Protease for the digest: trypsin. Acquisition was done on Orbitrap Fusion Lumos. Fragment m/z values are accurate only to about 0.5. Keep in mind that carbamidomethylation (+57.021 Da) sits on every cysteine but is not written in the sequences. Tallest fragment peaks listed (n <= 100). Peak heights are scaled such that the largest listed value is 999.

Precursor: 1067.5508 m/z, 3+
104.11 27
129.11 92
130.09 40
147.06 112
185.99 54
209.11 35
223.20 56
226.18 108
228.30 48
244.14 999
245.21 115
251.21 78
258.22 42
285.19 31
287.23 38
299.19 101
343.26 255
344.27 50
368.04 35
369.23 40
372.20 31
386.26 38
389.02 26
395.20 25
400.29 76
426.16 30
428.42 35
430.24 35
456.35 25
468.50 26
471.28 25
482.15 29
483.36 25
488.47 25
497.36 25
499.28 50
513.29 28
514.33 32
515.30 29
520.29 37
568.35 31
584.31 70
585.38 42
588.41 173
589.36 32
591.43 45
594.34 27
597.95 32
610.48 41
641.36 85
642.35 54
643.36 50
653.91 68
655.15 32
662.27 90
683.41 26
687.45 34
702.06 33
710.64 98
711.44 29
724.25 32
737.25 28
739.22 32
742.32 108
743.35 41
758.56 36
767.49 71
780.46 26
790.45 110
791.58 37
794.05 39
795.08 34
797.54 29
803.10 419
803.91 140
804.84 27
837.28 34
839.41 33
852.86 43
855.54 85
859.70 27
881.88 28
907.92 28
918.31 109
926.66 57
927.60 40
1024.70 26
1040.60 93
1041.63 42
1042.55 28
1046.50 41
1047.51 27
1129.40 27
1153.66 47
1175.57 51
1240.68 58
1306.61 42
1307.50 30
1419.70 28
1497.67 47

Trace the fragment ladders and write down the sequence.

The precursor ion (m/z 1067.5508, charge 3+) has a neutral mass of 3199.631 Da.

y ladder, read from the C-terminal end, beginning with water plus a proton (19.018):
y1 147.06: +128.04 = K/Q
y2 244.14: +97.08 = P
y3 343.26: +99.12 = V
y4 456.35: +113.09 = L/I
y5 584.31: +127.96 = K/Q
y6 641.36: +57.05 = G
y7 742.32: +100.96 = T
y8 855.54: +113.22 = L/I
y9 926.66: +71.12 = A
y10 1040.60: +113.94 = N
y11 1153.66: +113.06 = L/I
y12 1240.68: +87.02 = S
MH+ exceeds the last y ion by 1959.96, corresponding to a gap that this step does not resolve

From a start of one proton (1.007), the b ions read from the N-terminal end:
b2 251.21: +250.20 = maybe H + L/I, or S + Y; order not shown
b ion 520.29: +269.08 = maybe L/I + R; order not shown
b ion 662.27: +141.98 = tentatively A + A
b ion 790.45: +128.18 = K/Q
b ion 918.31: +127.86 = K/Q
b ion 1046.50: +128.19 = K/Q
b ion 1175.57: +129.07 = E
b ion 1306.61: +131.04 = M
b ion 1419.70: +113.09 = L/I

b 1419.70 plus y 1240.68 differs from the neutral mass plus two protons by 541.27 = a gap that this step does not resolve

Combined: <gap 250.20><gap 269.08><gap 141.98>(K/Q)(K/Q)(K/Q)EML<gap 541.27>SLNALTG(K/Q)LVP(K/Q). These steps give only the mass of each gap. L stands for leucine or isoleucine, which have the same mass.

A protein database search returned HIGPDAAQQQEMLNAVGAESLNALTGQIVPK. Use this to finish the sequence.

HI weighs 250.143, for the gap of 250.20.
GPD weighs 269.101, for the gap of 269.08.
AA weighs 142.074, for the gap of 141.98.
NAVGAE weighs 541.250, for the gap of 541.27.
Total: 3199.630 Da calculated, 3199.631 Da from the precursor.

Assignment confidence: 0.99
Fragment matches:
- 104.11: imm M
- 129.11: y1-H2O
- 147.06: y1
- 223.20: a2
- 226.18: y2-H2O
- 244.14: y2
- 251.21: b2
- 343.26: y3
- 456.35: y4
- 520.29: b5
- 584.31: y5
- 588.41: b11 2+
- 641.36: y6
- 662.27: b7
- 710.64: b13 2+
- 742.32: y7
- 743.35: y7 isotope
- 790.45: b8
- 791.58: b8 isotope
- 803.10: b15 2+
- 855.54: y8
- 918.31: b9
- 926.66: y9
- 927.60: y9 isotope
- 1040.60: y10
- 1041.63: y10 isotope
- 1046.50: b10
- 1047.51: b10 isotope
- 1153.66: y11
- 1175.57: b11
- 1240.68: y12
- 1306.61: b12
- 1307.50: b12 isotope
- 1419.70: b13